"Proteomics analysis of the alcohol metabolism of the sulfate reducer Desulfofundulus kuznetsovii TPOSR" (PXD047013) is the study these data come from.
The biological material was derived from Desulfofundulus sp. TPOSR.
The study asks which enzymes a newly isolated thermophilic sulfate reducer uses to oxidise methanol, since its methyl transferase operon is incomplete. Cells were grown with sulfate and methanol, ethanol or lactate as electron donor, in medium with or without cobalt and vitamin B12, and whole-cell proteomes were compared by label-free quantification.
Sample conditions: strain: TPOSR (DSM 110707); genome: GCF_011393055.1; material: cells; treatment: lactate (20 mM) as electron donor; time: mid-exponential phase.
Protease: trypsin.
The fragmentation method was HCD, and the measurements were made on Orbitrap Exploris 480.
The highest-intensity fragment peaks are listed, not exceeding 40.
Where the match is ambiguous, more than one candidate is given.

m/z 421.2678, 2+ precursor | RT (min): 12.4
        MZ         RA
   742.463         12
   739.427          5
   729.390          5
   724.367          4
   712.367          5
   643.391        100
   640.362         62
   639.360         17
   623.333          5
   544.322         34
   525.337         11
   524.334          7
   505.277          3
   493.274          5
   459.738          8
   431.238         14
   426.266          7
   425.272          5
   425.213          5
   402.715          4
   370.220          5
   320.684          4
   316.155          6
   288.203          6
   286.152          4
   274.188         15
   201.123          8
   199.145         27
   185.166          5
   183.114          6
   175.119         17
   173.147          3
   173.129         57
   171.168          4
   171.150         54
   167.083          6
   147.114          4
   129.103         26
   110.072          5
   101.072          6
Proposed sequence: VVVIQQR
ID confidence: 99%
Monoisotopic mass: 840.5181 Da; Error: +3.5 ppm; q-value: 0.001; Neutral mass: 840.521 Da; Peptide ends: one end was not made by the enzyme
Labelled peaks: {"175.119": "y1", "431.238": "y3", "544.322": "y4", "643.391": "y5", "742.463": "y6", "199.145": "b2", "286.152": "y2-NH3", "171.150": "a2", "101.072": "imm(Q)"}